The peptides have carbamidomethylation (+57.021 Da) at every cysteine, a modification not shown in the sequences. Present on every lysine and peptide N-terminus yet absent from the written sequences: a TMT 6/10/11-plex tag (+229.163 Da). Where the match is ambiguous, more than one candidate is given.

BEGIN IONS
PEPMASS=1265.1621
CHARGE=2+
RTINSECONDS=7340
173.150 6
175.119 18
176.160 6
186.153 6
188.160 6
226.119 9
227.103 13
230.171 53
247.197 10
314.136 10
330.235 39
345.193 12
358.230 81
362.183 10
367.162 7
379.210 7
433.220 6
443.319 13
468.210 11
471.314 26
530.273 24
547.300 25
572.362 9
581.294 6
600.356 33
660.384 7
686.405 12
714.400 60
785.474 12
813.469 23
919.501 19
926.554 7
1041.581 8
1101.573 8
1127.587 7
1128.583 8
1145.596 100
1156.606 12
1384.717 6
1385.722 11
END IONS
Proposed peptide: QLENVLDDLDPESATLPAGFR (confidence 99%)
Mods: only the fixed ones
Matched intensity: 88%
Bonds covered: 14 of 20
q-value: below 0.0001
Protein match: Tropomodulin-2 (Tmod2, Q9JKK7)
Residues: 31-51
Measured neutral mass: 2528.310 Da
Stretches of unproven order: L9-D10, P11-E12, S13-T15, P17-A18, G19-F20
Peak identities: 175.119 (y1), 226.119 (internal PAG), 227.103 (internal PE), 230.171 (intact tag), 314.136 (internal PES), 330.235 (a1), 358.230 (b1), 362.183 (y3-NH3), 379.210 (y3), 433.220 (y4-NH3), 443.319 (a2), 471.314 (b2), 530.273 (y5-NH3), 547.300 (y5), 572.362 (a3), 600.356 (b3), 660.384 (y6), 686.405 (a4), 714.400 (b4), 785.474 (a5), 813.469 (b5), 919.501 (y9), 926.554 (b6), 1041.581 (b7), 1127.587 (y11-H2O), 1128.583 (y11-H2O M+1), 1145.596 (y11), 1156.606 (b8), 1384.717 (b10)

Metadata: Species: Mus musculus. Sample conditions: material: spinal cord, Triton X-100 insoluble fraction; extract: 0.5% Triton X-100 insoluble fraction. The proteins underwent trypsin digestion. The experiment used Orbitrap Fusion Lumos as its mass spectrometer.